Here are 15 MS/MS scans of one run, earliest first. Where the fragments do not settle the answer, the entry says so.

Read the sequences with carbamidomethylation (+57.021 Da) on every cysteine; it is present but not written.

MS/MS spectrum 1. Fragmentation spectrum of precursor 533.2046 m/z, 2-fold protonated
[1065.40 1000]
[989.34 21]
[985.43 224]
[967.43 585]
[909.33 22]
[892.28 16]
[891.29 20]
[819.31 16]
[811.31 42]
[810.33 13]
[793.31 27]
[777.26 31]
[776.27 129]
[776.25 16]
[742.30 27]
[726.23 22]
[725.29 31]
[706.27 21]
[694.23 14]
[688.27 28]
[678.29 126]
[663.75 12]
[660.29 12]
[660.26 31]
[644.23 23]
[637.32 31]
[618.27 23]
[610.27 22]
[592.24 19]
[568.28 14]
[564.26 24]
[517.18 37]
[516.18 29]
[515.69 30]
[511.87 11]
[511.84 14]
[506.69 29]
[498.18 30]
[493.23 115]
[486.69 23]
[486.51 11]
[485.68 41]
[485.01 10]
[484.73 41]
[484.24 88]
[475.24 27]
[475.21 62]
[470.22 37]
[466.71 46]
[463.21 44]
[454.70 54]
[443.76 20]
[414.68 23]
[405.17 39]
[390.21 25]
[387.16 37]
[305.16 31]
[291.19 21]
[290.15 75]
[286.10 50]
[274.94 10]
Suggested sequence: S[Phospho]RSSYDDR
Confidence in the match: moderate
Not ruled out: SRS[Phospho]SYDDR - very weak
The peaks do not settle the modification site.
Species: Homo sapiens
Observed mass: 1064.395 Da
Explained peaks (first sequence): 290.15: y2, 405.17: y3, 742.30: y6, 498.18: b4, 776.27: b6, 891.29: b7, 387.16: y3-H2O, 725.29: y6-NH3, 678.29: b6-H3PO4, 793.31: b7-H3PO4

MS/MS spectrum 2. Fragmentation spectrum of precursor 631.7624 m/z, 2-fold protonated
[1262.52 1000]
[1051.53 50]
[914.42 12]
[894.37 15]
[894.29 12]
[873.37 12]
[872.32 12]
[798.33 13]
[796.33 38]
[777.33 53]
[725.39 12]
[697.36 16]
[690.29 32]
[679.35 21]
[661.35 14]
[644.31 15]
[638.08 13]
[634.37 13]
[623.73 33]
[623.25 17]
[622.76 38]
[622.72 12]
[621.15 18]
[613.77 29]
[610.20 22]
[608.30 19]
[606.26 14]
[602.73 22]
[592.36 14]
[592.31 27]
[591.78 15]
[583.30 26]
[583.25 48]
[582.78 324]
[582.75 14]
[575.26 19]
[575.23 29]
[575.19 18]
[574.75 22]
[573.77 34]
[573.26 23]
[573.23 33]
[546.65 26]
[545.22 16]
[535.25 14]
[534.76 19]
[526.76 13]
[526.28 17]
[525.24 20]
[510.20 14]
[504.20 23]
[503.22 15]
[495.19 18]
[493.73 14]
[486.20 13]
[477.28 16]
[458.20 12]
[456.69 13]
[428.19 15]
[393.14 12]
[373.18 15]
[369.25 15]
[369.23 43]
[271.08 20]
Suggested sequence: SSSSHSPGS[Phospho]PPR
Confidence in the match: strong
Calculated mass: 1261.5088 Da
Species: Homo sapiens
Observed mass: 1261.510 Da
Explained peaks: 690.29: y6, 777.33: y7, 486.20: b5, 573.23: b6, 894.29: b9, 575.23: y5-H2O, 592.31: y6-H3PO4, 679.35: y7-H3PO4, 796.33: b9-H3PO4, 458.20: a5, 582.78: prec-H3PO4++, 622.76: prec-H2O++, 623.25: prec-NH3++

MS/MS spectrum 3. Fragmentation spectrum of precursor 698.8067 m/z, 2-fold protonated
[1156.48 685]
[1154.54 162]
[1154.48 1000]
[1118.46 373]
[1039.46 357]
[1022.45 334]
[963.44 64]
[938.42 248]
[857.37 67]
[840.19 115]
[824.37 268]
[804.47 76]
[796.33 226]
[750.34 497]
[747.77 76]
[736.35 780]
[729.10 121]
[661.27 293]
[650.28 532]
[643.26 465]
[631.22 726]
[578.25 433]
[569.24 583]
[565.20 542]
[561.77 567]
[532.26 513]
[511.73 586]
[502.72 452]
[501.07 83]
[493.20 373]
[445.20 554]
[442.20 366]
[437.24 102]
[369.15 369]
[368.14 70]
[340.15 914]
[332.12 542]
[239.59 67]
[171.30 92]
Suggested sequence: EIDTDSTSQGESK
Confidence in the match: strong
Calculated mass: 1395.6001 Da
Species: Homo sapiens
Observed mass: 1395.599 Da
Explained peaks: 736.35: y7, 938.42: y9, 1039.46: y10, 1154.48: y11, 661.27: b6, 1022.45: y10-NH3, 511.73: y10-NH3++, 569.24: y11-NH3++, 340.15: b3-H2O, 643.26: b6-H2O, 445.20: IDTD internal

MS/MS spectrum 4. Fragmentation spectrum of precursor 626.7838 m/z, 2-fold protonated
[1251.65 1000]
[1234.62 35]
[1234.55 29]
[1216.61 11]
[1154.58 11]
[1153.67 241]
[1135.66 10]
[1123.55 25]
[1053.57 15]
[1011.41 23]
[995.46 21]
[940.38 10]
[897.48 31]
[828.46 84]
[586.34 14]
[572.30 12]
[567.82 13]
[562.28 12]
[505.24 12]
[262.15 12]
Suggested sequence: QIASNS[Phospho]PGSSPK
Confidence in the match: moderate
Not ruled out: QIAS[Phospho]NSPGSSPK - very weak
The peaks do not settle the modification site.
Species: Homo sapiens
Observed mass: 1251.553 Da
Explained peaks (first sequence): 572.30: y6, 940.38: y9, 1011.41: y10

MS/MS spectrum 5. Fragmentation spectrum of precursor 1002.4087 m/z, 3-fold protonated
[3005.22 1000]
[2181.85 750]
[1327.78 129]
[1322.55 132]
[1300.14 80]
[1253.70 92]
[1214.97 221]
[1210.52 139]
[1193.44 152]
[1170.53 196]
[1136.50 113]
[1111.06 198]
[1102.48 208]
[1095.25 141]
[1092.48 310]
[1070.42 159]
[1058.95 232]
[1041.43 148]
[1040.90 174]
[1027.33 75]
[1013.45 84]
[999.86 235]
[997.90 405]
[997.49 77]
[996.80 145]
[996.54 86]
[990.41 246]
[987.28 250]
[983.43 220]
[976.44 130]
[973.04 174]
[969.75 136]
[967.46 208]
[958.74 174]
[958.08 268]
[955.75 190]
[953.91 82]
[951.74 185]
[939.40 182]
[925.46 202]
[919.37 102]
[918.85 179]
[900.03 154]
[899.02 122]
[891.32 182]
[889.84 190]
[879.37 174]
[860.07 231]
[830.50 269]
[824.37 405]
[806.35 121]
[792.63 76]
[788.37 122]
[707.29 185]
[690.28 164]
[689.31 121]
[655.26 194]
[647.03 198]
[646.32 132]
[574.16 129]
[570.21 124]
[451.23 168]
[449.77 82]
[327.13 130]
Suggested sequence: SSSTSSSTVTSSAGSEQQNQSS[Phospho]SGSESTDK
Confidence in the match: very weak
Not ruled out: SSSTSSSTVTSSAGSEQQNQSSS[Phospho]GSESTDK - very weak; SSSTSSSTVTSSAGSEQQNQSSSGS[Phospho]ESTDK - very weak
The peaks do not settle the modification site.
Observed mass: 3004.204 Da
Explained peaks (first sequence): 889.84: y16++, 1040.90: y20++, 2181.85: y21, 824.37: b9, 1170.53: b13, 879.37: y9-H3PO4, 707.29: b8-H2O, 806.35: b9-H2O, 969.75: prec-H3PO4+++, 3005.22: prec

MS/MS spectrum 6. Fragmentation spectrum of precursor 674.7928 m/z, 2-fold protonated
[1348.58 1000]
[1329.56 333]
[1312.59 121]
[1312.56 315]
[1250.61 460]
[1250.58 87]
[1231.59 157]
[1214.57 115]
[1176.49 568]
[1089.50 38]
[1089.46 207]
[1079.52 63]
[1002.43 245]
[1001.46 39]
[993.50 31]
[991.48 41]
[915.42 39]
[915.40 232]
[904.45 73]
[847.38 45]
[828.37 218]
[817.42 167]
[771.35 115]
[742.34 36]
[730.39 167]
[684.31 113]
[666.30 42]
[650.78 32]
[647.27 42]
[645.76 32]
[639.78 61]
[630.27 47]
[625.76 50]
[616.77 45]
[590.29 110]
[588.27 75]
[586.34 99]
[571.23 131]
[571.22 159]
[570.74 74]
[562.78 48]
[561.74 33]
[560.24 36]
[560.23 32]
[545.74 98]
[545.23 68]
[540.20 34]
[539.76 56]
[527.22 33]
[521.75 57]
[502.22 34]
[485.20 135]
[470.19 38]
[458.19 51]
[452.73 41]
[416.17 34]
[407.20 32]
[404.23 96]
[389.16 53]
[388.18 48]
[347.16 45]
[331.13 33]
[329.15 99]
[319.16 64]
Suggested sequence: ATSSSSGSLS[Phospho]ATGR
Confidence in the match: strong
Not ruled out: ATSSSSGSLSAT[Phospho]GR - very weak
The peaks do not settle the modification site.
Calculated mass: 1347.5668 Da
Species: Homo sapiens
Observed mass: 1347.571 Da
Explained peaks (first sequence): 404.23: y4, 571.22: y5, 684.31: y6, 771.35: y7, 828.37: y8, 915.40: y9, 458.19: y9++, 1002.43: y10, 1089.46: y11, 545.23: y11++, 1176.49: y12, 347.16: b4, 586.34: y6-H3PO4, 666.30: y6-H2O, 730.39: y8-H3PO4, 817.42: y9-H3PO4, 904.45: y10-H3PO4, 452.73: y10-H3PO4++, 991.48: y11-H3PO4, 539.76: y12-H3PO4++, 590.29: y13-H3PO4++, 630.27: y13-H2O++, 329.15: b4-H2O, 416.17: b5-H2O, 560.23: b7-H2O, 647.27: b8-H2O, 847.38: b10-H3PO4, 319.16: a4, 1348.58: prec

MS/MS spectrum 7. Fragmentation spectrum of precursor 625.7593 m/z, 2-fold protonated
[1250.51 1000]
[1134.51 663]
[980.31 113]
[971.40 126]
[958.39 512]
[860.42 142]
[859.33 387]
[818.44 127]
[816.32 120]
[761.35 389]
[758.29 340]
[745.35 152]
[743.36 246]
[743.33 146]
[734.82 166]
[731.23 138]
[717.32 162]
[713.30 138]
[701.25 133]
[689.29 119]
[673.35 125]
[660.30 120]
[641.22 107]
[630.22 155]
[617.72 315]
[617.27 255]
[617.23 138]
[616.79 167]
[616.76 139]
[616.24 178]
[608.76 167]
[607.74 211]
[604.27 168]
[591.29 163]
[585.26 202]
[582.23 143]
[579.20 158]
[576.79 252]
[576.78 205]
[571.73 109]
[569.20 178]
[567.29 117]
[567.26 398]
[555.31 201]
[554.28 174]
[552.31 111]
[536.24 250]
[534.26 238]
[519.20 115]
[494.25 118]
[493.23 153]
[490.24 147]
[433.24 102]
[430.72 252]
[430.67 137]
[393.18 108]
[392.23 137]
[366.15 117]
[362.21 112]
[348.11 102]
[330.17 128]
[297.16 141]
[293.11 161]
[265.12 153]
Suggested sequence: YEVTS[Phospho]GGGGTSR
Confidence in the match: strong
Calculated mass: 1249.4976 Da
Species: Homo sapiens
Observed mass: 1249.504 Da
Explained peaks: 534.26: y6, 591.29: y7, 758.29: y8, 859.33: y9, 958.39: y10, 293.11: b2, 493.23: b4, 660.30: y8-H3PO4, 761.35: y9-H3PO4, 860.42: y10-H3PO4, 265.12: a2, 576.78: prec-H3PO4++, 616.76: prec-H2O++, 1250.51: prec, 330.17: EVT internal

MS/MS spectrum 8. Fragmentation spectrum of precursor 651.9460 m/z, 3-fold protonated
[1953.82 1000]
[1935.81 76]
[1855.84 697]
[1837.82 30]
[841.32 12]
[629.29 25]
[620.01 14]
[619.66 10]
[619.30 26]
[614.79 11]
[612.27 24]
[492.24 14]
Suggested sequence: EREVDEDS[Phospho]EPEREVR
Confidence in the match: weak
Observed mass: 1952.816 Da
Explained peaks: 629.29: b5, 492.24: y8-H3PO4++, 612.27: b5-NH3, 1953.82: prec

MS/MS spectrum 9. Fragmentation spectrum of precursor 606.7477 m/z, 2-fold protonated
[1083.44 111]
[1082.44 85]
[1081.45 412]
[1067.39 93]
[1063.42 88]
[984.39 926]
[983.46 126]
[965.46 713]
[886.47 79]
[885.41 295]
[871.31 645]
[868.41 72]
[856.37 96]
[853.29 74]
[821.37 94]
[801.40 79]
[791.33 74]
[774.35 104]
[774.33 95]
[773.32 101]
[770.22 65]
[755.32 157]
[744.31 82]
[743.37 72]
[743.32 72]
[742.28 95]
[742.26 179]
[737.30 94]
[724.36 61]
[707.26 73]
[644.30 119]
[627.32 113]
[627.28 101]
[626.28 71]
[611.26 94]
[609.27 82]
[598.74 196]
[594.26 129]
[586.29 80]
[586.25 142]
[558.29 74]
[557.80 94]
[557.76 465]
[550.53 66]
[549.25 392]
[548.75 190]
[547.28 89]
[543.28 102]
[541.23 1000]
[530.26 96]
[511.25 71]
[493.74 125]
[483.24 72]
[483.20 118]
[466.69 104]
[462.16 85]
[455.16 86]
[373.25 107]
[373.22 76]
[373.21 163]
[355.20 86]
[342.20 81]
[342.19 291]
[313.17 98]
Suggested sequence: MPIEDSS[Phospho]PEK
Confidence in the match: moderate
Not ruled out: MPIEDS[Phospho]SPEK - very weak
The peaks do not settle the modification site.
Species: Homo sapiens
Observed mass: 1211.481 Da
Explained peaks (first sequence): 373.21: y3, 742.26: y6, 871.31: y7, 984.39: y8, 1081.45: y9, 541.23: y9++, 342.19: b3, 586.25: b5, 355.20: y3-H2O, 773.32: y7-H3PO4, 853.29: y7-H2O, 983.46: y9-H3PO4, 1063.42: y9-H2O, 557.76: prec-H3PO4++

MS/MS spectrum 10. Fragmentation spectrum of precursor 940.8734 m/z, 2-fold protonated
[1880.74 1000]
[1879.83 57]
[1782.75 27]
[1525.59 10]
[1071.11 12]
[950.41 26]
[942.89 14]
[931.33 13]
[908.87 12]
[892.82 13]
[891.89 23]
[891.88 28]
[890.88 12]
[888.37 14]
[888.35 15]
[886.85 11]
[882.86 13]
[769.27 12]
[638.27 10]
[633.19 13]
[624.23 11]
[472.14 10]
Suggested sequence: GRSS[Phospho]NAYDPSQMCAEK
Confidence in the match: very weak
Not ruled out: GRS[Phospho]SNAYDPSQMCAEK - very weak; GRSSNAY[Phospho]DPSQMCAEK - very weak
The peaks do not settle the modification site.
Observed mass: 1879.732 Da
Explained peaks (first sequence): 638.27: y5, 950.41: y8, 931.33: b8, 891.88: prec-H3PO4++, 1880.74: prec

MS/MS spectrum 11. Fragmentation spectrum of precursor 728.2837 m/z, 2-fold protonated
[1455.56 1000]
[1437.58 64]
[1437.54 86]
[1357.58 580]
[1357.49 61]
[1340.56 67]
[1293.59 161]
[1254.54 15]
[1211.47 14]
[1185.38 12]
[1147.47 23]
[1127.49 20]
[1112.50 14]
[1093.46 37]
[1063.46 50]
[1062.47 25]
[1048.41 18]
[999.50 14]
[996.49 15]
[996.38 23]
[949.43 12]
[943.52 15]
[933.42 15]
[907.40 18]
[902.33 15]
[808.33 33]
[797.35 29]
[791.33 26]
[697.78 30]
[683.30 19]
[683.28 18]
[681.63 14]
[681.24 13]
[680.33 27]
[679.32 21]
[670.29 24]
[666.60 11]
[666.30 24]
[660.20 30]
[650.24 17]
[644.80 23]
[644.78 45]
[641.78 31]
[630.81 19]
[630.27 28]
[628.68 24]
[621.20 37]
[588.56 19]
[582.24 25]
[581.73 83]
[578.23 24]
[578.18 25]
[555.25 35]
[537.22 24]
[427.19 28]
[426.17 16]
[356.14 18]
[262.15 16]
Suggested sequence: S[Phospho]PEEHLEEM[Oxidation]MK
Confidence in the match: weak
Not ruled out: S[Phospho]PEEHLEEMM[Oxidation]K - very weak
The peaks do not settle the modification site.
Species: Homo sapiens
Observed mass: 1454.553 Da
Explained peaks (first sequence): 683.28: y5, 933.42: y7, 1062.47: y8, 644.78: y10++, 660.20: b5, 902.33: b7, 1211.47: b10-H3PO4, 1455.56: prec

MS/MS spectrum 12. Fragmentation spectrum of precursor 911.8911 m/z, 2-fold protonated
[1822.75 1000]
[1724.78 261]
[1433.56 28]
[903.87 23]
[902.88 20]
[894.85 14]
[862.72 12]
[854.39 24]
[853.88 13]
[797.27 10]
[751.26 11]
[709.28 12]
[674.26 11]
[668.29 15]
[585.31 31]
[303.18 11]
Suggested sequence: FLES[Phospho]PSRSSS[Phospho]PANQR
Confidence in the match: very weak
Not ruled out: FLES[Phospho]PSRSS[Phospho]SPANQR - very weak; FLESPS[Phospho]RSSS[Phospho]PANQR - very weak; FLES[Phospho]PSRS[Phospho]SSPANQR - very weak
The peaks do not settle the modification site.
Observed mass: 1821.768 Da
Explained peaks (first sequence): 303.18: y2, 585.31: y5, 1433.56: y12, 668.29: y12-H3PO4++, 902.88: prec-H2O++, 1822.75: prec

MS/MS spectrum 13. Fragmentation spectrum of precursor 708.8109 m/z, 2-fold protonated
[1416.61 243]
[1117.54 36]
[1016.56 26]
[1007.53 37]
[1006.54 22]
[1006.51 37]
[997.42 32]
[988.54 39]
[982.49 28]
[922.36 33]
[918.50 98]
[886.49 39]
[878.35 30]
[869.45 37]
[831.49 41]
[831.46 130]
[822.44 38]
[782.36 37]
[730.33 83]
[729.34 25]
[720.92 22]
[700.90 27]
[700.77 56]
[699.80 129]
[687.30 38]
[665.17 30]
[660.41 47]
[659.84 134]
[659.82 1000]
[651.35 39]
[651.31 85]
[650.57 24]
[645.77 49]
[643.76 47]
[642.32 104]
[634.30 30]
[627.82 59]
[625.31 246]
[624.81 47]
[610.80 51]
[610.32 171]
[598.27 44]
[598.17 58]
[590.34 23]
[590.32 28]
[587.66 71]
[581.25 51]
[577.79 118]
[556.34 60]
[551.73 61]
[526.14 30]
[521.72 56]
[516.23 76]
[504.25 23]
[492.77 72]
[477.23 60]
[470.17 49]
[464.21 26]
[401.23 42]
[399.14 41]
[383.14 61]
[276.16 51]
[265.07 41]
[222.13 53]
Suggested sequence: S[Phospho]PM[Oxidation]SSLQISNEK
Confidence in the match: very strong
Calculated mass: 1415.6004 Da
Species: Homo sapiens
Observed mass: 1415.607 Da
Explained peaks: 276.16: y2, 477.23: y4, 590.32: y5, 831.46: y7, 918.50: y8, 625.31: y11++, 729.34: b7-H3PO4, 922.36: b8-H2O, 659.82: prec-H3PO4++, 699.80: prec-H2O++, 1416.61: prec

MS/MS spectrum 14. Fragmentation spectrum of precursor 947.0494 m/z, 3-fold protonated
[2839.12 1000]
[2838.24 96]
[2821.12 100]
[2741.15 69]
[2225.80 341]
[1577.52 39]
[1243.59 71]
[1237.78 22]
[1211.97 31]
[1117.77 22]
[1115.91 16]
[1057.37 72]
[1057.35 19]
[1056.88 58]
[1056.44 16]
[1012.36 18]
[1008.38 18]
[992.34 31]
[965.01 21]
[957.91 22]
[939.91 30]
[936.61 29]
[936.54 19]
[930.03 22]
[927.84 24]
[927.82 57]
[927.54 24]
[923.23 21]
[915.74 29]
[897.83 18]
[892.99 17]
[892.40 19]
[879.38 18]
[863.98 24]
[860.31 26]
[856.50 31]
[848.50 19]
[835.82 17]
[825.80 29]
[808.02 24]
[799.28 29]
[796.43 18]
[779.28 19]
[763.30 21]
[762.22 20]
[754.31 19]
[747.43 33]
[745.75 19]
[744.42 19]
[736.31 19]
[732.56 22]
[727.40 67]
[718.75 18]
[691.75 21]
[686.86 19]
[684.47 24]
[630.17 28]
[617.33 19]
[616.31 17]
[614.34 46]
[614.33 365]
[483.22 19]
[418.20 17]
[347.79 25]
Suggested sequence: S[Phospho]QTTTERDS[Phospho]DTDVEEEELPVENR
Confidence in the match: very weak
Not ruled out: S[Phospho]QTTTERDSDT[Phospho]DVEEEELPVENR - very weak
The peaks do not settle the modification site.
Observed mass: 2838.126 Da
Explained peaks (first sequence): 418.20: y3, 614.33: y5, 727.40: y6, 1243.59: y10, 1056.44: y17++, 927.82: b15++, 992.34: b16++, 1056.88: b17++, 2225.80: b18, 2839.12: prec

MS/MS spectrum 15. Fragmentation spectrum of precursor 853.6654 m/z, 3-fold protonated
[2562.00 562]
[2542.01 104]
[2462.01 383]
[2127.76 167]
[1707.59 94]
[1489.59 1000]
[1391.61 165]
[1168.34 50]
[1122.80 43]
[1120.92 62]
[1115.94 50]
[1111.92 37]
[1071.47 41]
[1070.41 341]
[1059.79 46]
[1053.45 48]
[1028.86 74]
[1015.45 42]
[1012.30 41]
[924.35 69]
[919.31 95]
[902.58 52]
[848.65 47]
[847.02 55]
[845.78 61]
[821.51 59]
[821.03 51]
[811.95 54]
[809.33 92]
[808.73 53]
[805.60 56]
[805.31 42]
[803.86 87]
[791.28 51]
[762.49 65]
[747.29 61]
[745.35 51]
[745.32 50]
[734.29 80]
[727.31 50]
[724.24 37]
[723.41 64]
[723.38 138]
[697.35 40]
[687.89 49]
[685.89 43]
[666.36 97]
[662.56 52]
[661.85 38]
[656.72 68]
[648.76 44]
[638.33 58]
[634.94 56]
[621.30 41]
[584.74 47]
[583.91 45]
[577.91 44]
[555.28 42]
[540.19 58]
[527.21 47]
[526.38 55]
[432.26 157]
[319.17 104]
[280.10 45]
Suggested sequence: S[Phospho]RSESDLSQPES[Phospho]DEEGYALSGR
Confidence in the match: weak
Not ruled out: SRS[Phospho]ESDLSQPES[Phospho]DEEGYALSGR - very weak; SRSES[Phospho]DLSQPES[Phospho]DEEGYALSGR - very weak
The peaks do not settle the modification site.
Species: Homo sapiens
Observed mass: 2557.974 Da
Explained peaks (first sequence): 319.17: y3, 432.26: y4, 666.36: y6, 723.38: y7, 1489.59: y13, 809.33: y14++, 540.19: b4, 1070.41: b9, 648.76: b11++, 1707.59: b14, 1028.86: b17++, 2127.76: b18, 1120.92: b19++, 1391.61: y13-H3PO4, 803.86: y15-H3PO4++, 724.24: b6-H2O, 924.35: b8-H2O, 527.21: b9-NH3++, 805.31: b14-H3PO4++, 845.78: b14-NH3++, 1111.92: b19-H2O++

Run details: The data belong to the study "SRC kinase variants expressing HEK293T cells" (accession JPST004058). This one is from Homo sapiens. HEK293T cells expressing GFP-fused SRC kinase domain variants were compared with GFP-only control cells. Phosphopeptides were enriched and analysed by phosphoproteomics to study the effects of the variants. Sample details: strain: HEK293T; material: cell lysate; extract: TiO2 phosphopeptide enrichment; genotype: GFP only (control). The proteins had been digested by trypsin.